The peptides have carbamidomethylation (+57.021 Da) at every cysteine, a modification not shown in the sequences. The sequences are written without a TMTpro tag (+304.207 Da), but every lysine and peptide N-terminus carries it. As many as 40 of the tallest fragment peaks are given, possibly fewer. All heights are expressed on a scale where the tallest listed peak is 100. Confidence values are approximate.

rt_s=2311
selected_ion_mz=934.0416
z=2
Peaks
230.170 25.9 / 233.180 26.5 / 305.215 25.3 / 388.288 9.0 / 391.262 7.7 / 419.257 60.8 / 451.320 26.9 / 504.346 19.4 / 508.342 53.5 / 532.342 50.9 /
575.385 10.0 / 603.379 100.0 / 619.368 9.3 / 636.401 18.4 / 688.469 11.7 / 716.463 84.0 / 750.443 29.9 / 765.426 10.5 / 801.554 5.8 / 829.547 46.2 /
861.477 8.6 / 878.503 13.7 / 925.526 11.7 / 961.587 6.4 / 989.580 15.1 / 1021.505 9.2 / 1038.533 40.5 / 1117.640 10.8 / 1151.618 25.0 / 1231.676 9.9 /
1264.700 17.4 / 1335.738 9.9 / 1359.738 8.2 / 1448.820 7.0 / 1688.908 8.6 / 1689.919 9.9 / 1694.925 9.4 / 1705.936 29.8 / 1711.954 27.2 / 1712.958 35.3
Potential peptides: {"NLALLCQNQGK": "very strong"}
Mods: only the fixed ones | Calculated monoisotopic mass: 1866.0642 Da | Cleavages seen: 10 of 10 | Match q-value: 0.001 | Precursor neutral mass: 1866.069 Da | Order not shown by the fragments: none
Ion assignments: 451.32 (y1); 508.34 (y2); 636.40 (y3); 750.44 (y4); 878.50 (y5); 1038.53 (y6); 1151.62 (y7); 1264.70 (y8); 1335.74 (y9); 1448.82 (y10); 419.26 (b1); 532.34 (b2); 603.38 (b3); 716.46 (b4); 829.55 (b5); 989.58 (b6); 1117.64 (b7); 1231.68 (b8); 1359.74 (b9); 619.37 (y3-NH3); 861.48 (y5-NH3); 1021.51 (y6-NH3); 391.26 (a1); 504.35 (a2); 575.39 (a3); 688.47 (a4); 801.55 (a5); 961.59 (a6); 925.53 (precursor-NH3 2+); 305.22 (whole tag)

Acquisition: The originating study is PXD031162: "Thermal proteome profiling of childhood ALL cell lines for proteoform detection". Source species: Homo sapiens. Sample conditions: material: cells; health: childhood B cell precursor acute lymphoblastic leukemia; extract: soluble protein after heat treatment; fraction: 56. Protease for the digest: trypsin. MS instrument: Q Exactive HF | fragmentation: HCD.